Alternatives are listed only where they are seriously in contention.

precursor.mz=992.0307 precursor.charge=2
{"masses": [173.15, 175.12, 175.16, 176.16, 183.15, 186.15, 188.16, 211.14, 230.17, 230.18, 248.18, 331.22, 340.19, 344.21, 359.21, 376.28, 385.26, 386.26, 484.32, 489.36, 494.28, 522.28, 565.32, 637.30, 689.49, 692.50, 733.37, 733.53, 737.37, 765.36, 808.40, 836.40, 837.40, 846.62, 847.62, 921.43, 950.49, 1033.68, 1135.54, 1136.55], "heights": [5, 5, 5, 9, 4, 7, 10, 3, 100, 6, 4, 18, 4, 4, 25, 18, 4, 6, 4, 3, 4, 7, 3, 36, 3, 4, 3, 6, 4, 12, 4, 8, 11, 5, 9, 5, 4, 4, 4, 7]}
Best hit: (+229.16)-NTNSSMGPAAPLEVPLR
Match probability: 0.90
Modifications: a TMT 6/10/11-plex tag on the N-terminus
Elemental formula: C82[13C]4H144N23[15N]O27S
Mass error: +0.5 ppm
Cleavages seen: 6 of 16
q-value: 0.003
Order taken from the database: T2-S5, M6-G7, P8-E13, P15-L16
Peak labels: 175.12 [y1], 230.17 [whole tag], 344.21 [b1], 385.26 [y3], 484.32 [y4], 733.37 [b5], 921.43 [b7]

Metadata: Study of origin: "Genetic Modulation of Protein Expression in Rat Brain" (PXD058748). The analysed material came from Rattus norvegicus. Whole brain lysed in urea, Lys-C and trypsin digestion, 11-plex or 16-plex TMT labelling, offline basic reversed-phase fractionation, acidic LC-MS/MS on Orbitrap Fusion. Experimental condition: material: whole brain. The peptides come from proteins digested with trypsin. The instrument was Orbitrap Fusion, and the fragmentation method was HCD.